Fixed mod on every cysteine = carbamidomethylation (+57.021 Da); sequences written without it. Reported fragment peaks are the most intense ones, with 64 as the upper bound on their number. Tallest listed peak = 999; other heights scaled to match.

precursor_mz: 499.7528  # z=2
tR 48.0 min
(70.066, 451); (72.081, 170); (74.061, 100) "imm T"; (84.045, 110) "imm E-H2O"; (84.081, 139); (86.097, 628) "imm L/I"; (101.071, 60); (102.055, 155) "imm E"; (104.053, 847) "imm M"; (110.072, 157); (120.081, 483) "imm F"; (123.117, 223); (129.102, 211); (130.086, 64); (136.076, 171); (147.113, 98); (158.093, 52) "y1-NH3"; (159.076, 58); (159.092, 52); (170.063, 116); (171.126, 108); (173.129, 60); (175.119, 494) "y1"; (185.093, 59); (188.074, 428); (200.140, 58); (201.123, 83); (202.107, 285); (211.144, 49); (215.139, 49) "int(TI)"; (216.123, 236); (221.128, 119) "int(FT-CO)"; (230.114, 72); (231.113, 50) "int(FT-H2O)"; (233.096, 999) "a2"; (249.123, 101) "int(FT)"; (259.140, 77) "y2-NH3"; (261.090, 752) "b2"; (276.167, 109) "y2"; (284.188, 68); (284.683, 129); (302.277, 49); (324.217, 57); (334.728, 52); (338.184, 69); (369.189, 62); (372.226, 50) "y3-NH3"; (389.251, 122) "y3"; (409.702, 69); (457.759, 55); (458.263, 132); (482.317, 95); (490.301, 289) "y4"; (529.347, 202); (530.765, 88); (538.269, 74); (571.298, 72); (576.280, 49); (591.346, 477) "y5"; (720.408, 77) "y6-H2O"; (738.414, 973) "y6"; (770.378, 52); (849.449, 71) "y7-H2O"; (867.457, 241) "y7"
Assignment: MEFTTITR (near certain)
PTMs: none | Elemental formula: C43H71N11O14S | Theoretical neutral mass: 997.4903 Da | Mass error: +0.8 ppm | Explained intensity: 61% | Bonds covered: 7 of 7 | From protein: Proteasome subunit alpha type (Esi_0056_0116, D8LQ20) | Residues: 210-217 | Observed mass: 997.491 Da

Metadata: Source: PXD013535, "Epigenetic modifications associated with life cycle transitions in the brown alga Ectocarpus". The sample originates from Ectocarpus siliculosus. Recorded for this sample: strain: Ec32; material: histones from isolated nuclei; extract: acid-extracted histones, SDS-PAGE gel band, protease digest. Peptides were generated by digestion with trypsin. The measurements used Q Exactive HF-X as the mass spectrometer and HCD for fragmentation.